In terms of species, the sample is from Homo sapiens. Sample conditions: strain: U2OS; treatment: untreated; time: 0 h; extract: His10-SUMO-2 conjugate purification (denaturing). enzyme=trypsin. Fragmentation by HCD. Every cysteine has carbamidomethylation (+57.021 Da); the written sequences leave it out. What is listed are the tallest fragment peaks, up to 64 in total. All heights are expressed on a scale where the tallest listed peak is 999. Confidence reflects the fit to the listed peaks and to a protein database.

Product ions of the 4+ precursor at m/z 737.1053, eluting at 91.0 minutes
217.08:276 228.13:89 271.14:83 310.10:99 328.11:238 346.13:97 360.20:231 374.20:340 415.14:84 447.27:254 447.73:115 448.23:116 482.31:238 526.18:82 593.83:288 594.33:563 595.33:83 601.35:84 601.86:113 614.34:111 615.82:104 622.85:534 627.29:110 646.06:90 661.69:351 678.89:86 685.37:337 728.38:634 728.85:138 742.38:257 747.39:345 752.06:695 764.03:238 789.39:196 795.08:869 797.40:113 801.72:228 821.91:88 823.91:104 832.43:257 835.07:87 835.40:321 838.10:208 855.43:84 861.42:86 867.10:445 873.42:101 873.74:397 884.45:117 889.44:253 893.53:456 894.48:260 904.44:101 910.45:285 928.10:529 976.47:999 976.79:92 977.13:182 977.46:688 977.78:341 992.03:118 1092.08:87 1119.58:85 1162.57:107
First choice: ESESEEAEAGAAELRAELALAAGRQ[Deamidated]EEK
Estimated confidence: uncertain
Fragment ions:
217.08 → b2
328.11 → b3-H2O
346.13 → b3
415.14 → b4-H2O
593.83 → y11++
889.44 → y8
910.45 → y26+++
1119.58 → y22-NH3++